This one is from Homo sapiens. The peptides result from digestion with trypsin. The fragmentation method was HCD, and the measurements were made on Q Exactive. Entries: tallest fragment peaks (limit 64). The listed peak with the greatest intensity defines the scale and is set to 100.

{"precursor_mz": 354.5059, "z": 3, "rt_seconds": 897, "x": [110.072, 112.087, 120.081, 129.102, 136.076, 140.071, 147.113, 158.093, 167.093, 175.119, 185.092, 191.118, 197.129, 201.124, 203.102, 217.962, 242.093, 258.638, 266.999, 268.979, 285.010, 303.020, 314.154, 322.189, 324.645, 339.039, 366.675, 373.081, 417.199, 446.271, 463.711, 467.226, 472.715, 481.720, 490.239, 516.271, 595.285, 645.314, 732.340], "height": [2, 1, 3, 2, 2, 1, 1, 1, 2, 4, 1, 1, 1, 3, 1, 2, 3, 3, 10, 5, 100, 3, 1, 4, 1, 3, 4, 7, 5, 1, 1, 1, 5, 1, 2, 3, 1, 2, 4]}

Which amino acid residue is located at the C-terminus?
Arginine, written R.

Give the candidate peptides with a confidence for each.
VETSEH[Carbamidomethyl]FR (confidence 90%)

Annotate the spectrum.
{"immonium H": 110.072, "immonium R-NH3": 112.087, "immonium F": 120.081, "y1-NH3": 158.093, "y1": 175.119, "a2": 201.124, "y3^2+": 258.638, "y4-H2O^2+": 314.154, "y2": 322.189, "y5^2+": 366.675, "b4": 417.199, "y7-H2O^2+": 472.715, "y7^2+": 481.720, "y3": 516.271, "y4": 645.314, "y5": 732.340}